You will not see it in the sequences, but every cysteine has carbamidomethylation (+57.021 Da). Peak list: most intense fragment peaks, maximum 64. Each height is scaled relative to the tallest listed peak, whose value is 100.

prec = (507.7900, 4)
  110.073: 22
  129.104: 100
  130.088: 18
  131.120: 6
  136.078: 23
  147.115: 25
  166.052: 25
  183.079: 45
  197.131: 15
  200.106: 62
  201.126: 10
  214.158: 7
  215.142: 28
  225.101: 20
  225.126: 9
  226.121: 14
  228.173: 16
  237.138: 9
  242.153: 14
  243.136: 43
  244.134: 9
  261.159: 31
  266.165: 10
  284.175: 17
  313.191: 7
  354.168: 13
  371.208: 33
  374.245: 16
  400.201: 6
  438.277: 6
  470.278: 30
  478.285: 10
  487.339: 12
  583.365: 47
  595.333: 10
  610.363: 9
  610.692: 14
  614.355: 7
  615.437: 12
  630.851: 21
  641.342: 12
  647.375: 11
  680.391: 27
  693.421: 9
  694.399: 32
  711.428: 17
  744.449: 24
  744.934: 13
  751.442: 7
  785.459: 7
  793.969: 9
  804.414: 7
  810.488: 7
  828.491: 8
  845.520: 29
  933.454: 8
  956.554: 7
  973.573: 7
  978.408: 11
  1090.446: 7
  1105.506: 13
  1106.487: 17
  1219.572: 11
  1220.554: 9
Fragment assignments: 147.115 -> y1; 261.159 -> y2; 374.245 -> y3; 845.520 -> y7; 973.573 -> y8; 595.333 -> y10^2; 630.851 -> y11^2; 680.391 -> y12^2; 793.969 -> y14^2; 610.363 -> y16^3; 200.106 -> b2; 313.191 -> b3; 129.104 -> y1-H2O; 130.088 -> y1-NH3; 244.134 -> y2-NH3; 828.491 -> y7-NH3; 956.554 -> y8-NH3; 478.285 -> y8-H2O^2; 785.459 -> y14-NH3^2; 183.079 -> b2-NH3; 751.442 -> b7-NH3; 610.692 -> y16^3+i
Best match: AQLEVKVASEQTEKLLNK
How sure: 0.90
Lower-ranked matches: none
Calculated monoisotopic mass: 2027.1263 Da | Precursor mass error: +2.3 ppm | Explained intensity: 42% | Bond coverage: 11 of 17 | Source protein: Pleckstrin homology domain-containing family O member 2 (PLEKHO2, Q8TD55) | Protein positions: 412-429 | Protein's organism: Homo sapiens | Residues the ladder does not order: A1-Q2, V5-K6, S9-E10, T12-L15

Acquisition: Source organism: Homo sapiens. enzyme=trypsin. The data were collected using HCD fragmentation.